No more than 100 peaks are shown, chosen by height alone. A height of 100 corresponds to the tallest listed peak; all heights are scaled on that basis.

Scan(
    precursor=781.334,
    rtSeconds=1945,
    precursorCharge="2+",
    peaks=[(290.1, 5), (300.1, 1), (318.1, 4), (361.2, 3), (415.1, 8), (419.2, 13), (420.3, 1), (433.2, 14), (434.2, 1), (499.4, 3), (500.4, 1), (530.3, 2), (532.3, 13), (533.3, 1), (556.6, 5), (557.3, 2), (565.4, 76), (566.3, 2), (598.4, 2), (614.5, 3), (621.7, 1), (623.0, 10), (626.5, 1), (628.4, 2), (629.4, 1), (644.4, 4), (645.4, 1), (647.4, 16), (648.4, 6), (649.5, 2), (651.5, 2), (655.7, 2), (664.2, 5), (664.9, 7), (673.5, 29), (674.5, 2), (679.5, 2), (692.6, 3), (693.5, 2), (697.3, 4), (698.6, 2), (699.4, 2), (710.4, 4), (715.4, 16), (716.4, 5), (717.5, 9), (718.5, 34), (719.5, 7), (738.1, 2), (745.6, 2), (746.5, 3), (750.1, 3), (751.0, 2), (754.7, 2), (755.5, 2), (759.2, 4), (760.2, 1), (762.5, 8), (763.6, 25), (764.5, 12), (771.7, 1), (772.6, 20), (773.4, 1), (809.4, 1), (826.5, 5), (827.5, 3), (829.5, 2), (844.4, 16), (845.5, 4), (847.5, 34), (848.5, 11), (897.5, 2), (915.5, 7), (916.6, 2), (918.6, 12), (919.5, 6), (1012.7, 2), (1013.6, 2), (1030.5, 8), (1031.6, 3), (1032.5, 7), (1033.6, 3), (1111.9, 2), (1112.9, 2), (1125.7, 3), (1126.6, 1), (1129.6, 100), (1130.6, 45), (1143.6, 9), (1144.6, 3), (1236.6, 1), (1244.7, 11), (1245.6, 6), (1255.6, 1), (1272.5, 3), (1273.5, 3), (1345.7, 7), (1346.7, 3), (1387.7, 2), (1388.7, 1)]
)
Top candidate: SETDPNAEADIEDR (0.99)
Molecular formula: C61H96N18O30 | Backbone bonds with an ion: 12 of 13 | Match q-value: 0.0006 | Species: Butyrivibrio fibrisolvens | Residues whose order the peaks leave open: S1-E2
Fragment matches: b4-H2O or y7-H2O++ = 415.1; y3 = 419.2; y3 iso1 = 420.3; b4 = 433.2; b4 iso1 = 434.2; y4 = 532.3; y4 iso1 = 533.3; y10++ = 565.4; y11++ = 623.0; b6 = 644.4; b6 iso1 = 645.4; y5 = 647.4; y5 iso1 = 648.4; y12++ = 673.5; b7-H2O = 697.3; b7 = 715.4; b7 iso1 = 716.4; y6 = 718.5; y6 iso1 = 719.5; prec-H2O++ = 772.6; b8-H2O = 826.5; b8 = 844.4; b8 iso1 = 845.5; y7 = 847.5; y7 iso1 = 848.5; b9-H2O = 897.5; b9 = 915.5; b9 iso1 = 916.6; y8 = 918.6; y8 iso1 = 919.5; b10 = 1030.5; b10 iso1 = 1031.6; y9 = 1032.5; y9 iso1 = 1033.6; y10 = 1129.6; y10 iso1 = 1130.6; b11 = 1143.6; b11 iso1 = 1144.6; y11 = 1244.7; y11 iso1 = 1245.6; b12 = 1272.5; b12 iso1 = 1273.5; y12 = 1345.7; y12 iso1 = 1346.7; b13 = 1387.7; b13 iso1 = 1388.7

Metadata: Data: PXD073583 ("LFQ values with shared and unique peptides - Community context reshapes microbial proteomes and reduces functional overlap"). Conditions of this sample: medium: YCFA medium. Proteins were digested with trypsin. Acquired with CID fragmentation. Fragment m/z values are accurate only to about 0.5.